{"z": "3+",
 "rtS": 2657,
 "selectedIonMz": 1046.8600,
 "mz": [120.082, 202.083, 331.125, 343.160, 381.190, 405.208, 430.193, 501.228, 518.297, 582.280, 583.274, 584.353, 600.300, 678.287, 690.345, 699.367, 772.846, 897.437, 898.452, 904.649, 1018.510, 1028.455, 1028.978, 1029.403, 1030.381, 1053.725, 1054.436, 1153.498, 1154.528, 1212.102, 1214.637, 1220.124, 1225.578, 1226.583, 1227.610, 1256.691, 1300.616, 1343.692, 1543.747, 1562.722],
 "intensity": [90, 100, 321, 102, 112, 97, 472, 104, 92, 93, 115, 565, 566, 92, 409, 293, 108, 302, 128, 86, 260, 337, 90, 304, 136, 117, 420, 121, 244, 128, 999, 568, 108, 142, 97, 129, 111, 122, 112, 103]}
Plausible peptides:
1. SNEVVAVPTNGTVNNVAQEPVNTLGDISGNK with an M+1 precursor	low
2. SNEVVAVPTN(+0.98)GTVNNVAQEPVNTLGDISGNK	very low
Neutral mass: 3137.558 Da (M+1 peak)
Annotated peaks, assuming the first:
405.208 y(4)
518.297 y(5)
690.345 y(7)
1018.510 y(10)
1214.637 y(12)
1343.692 y(13)
1220.124 y(24)^2+
202.083 b(2)
331.125 b(3)
430.193 b(4)
600.300 b(6)
699.367 b(7)
582.280 b(6)-H2O
583.274 b(6)-NH3
343.160 internal NEV

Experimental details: Species of origin: Homo sapiens. Proteins were cut into peptides with trypsin. Frag. method: HCD.